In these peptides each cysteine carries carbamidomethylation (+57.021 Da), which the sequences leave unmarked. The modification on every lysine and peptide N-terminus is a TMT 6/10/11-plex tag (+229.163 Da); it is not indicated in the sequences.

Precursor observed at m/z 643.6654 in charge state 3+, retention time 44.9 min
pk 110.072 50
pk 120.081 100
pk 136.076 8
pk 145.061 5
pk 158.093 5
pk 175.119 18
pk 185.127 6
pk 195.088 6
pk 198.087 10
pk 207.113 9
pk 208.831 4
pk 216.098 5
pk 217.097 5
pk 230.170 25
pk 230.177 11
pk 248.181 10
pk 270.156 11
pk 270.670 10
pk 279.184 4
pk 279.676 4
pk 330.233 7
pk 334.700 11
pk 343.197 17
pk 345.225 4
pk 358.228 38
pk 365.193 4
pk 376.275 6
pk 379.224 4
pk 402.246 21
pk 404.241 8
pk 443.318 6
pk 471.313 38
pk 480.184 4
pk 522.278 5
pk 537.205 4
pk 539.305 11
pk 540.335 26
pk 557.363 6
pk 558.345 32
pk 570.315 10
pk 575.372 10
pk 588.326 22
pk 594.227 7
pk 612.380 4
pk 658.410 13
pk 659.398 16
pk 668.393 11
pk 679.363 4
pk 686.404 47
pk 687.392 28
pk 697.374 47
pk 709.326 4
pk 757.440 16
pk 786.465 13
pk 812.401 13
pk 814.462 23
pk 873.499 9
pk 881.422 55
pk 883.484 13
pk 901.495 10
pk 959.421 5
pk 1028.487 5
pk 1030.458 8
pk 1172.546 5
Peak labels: 110.072: imm. H; 120.081: imm. F; 145.061: int. GS; 158.093: y1-NH3; 175.119: y1; 195.088: int. HG; 198.087: int. SQ-H2O; 216.098: int. SQ; 217.097: int. FS(-18.01); 230.170: whole tag; 270.156: y5++; 330.233: a1; 345.225: y3; 358.228: b1; 365.193: int. HGGL; 402.246: y4; 443.318: a2; 471.313: b2; 522.278: y5-NH3; 539.305: y5; 540.335: b3-H2O; 558.345: b3; 658.410: a4; 668.393: b4-H2O; 679.363: y7-H2O; 686.404: b4; 697.374: y7; 757.440: b5; 786.465: a6; 812.401: y8; 814.462: b6; 873.499: a7; 881.422: y9; 883.484: b7-H2O; 901.495: b7; 1028.487: y10; 1172.546: y12
Top candidate: QLSQAGSFS(-18.01)DGTHGGLR, probability 0.90
Modifications: dehydration on S9
Formula: C79[13C]4H130N25[15N]O27
Mass error: +2.1 ppm
Matched intensity: 75%
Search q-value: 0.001
From protein: Epiplakin (EPPK1, P58107)
Protein positions: 431-447
Species: Homo sapiens
Measured neutral mass: 1927.974 Da

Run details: The sample is from Homo sapiens. The sample: run type: fraction series; material: cells; fraction: 8. The protein sample was treated with trypsin for digestion. Instrument used: Q Exactive HF. Fragmentation used: HCD.